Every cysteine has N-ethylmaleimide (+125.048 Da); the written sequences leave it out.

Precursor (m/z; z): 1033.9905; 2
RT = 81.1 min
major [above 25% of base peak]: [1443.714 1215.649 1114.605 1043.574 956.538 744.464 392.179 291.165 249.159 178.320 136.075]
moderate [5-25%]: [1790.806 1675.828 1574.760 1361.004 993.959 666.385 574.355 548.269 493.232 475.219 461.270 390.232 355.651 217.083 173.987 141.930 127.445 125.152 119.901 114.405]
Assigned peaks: [(956.54, "y10"), (1443.71, "y14"), (1043.57, "y11"), (291.17, "y3"), (1215.65, "y13"), (136.08, "imm Y"), (1114.61, "y12"), (249.16, "a2"), (744.46, "y8"), (392.18, "b3"), (461.27, "y5"), (1574.76, "y15"), (1675.83, "y16"), (574.36, "y6"), (390.23, "y4"), (493.23, "b4"), (1790.81, "y17"), (475.22, "b4-H2O"), (217.08, "DT internal")]
Best match: YLDTMCTASPDGLLAVSGK, confident, 99%
Mods: only the fixed ones
Molecular formula: C89H143N21O31S2
Calculated mass: 2065.9700 Da
Backbone bonds with an ion: 13 of 18
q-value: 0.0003
Stretches of unproven order: Y1-L2, P10-D11, G12-L13, S17-K19

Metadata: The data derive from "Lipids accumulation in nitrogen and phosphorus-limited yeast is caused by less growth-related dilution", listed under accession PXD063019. Organisms in this study: Yarrowia lipolytica and Rhodotorula toruloides. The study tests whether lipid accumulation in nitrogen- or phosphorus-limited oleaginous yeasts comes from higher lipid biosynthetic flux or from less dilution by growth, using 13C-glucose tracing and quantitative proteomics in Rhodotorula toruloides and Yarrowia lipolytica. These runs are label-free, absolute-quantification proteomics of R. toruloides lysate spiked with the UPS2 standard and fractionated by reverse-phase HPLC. Proteins were digested with trypsin. The fragments were produced by HCD.